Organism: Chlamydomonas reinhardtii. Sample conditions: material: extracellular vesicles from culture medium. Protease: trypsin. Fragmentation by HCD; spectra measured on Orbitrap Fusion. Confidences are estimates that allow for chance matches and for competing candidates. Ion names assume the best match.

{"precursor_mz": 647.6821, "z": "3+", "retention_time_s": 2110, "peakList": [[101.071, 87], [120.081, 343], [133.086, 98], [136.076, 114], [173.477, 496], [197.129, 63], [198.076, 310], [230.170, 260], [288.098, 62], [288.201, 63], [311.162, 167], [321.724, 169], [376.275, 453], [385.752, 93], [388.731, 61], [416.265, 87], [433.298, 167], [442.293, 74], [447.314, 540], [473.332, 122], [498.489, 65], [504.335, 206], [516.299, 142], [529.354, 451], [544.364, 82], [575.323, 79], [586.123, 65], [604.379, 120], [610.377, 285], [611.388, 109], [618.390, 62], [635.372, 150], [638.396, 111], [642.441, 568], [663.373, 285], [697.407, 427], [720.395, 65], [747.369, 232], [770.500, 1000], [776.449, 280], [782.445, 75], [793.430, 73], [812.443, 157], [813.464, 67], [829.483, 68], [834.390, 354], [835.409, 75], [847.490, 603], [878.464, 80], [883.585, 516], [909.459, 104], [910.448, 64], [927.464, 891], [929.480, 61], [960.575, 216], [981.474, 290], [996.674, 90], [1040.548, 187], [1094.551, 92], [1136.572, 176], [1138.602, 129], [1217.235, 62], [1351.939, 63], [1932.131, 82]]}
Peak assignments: imm(Q) (101.071), imm(F) (120.081), whole tag (230.170), y2 (288.201), b3 (516.299), y5 (575.323), a4 (635.372), b4 (663.373), y7 (747.369), b5 (776.449), b6-H2O (829.483), y8 (834.390), b6 (847.490), b7 (960.575), y9 (981.474), y10 (1094.551)
Shortlist:
1. [TMT6plex]-TQGFLALFSGDTGEIR | confident, 99%
Chemical formula: C84[13C]4H138N21[15N]O27
Error: +2.0 ppm
Matched intensity: 27%
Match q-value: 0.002
Precursor neutral mass: 1940.024 Da
Residues the ladder does not order: T1-G3, G10-D11, T12-E14, I15-R16